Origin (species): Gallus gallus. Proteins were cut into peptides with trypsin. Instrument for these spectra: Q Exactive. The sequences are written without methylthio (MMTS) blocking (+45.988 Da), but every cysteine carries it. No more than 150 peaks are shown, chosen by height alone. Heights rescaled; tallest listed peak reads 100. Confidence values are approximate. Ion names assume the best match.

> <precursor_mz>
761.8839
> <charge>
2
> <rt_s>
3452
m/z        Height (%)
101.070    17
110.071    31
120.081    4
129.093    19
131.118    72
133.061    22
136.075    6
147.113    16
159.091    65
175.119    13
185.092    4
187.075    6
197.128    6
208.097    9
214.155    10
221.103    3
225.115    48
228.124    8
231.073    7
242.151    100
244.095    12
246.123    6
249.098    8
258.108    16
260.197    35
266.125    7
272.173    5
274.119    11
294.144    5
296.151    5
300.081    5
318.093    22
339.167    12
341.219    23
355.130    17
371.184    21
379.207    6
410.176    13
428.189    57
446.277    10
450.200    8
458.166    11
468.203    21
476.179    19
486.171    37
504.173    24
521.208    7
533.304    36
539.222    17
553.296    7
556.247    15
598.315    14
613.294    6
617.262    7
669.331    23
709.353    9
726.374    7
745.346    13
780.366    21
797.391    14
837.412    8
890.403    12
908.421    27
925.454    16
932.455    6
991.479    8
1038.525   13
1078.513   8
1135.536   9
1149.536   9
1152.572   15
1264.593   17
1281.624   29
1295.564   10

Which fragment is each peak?
133.061,y1 +N
428.189,y4 +HSA
556.247,y5 +Q
669.331,y6 +L
797.391,y7 +Q
925.454,y8 +Q
1038.525,y9 +L
1152.572,y10 +N
1281.624,y11 +E
242.151,b2 +LQ
598.315,b5 +ENL
726.374,b6 +Q
187.075,y2-17
410.176,y4-18
539.222,y5-17
780.366,y7-17
908.421,y8-17
1135.536,y10-17
1264.593,y11-17
468.203,b4-17
709.353,b6-17
837.412,b7-17
214.155,a2
244.095,int. EN
258.108,int. QE
266.125,int. QH
379.207,int. LQH
101.070,immonium Q
110.071,immonium H

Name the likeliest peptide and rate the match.
LQENLQQLQHSAN, probability 99%

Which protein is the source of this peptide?
Syntaxin-12 (STX12, A0A8V0YR83), residues 57 to 69.

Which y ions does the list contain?
y1, y4, y5, y6, y7, y8, y9, y10 and y11.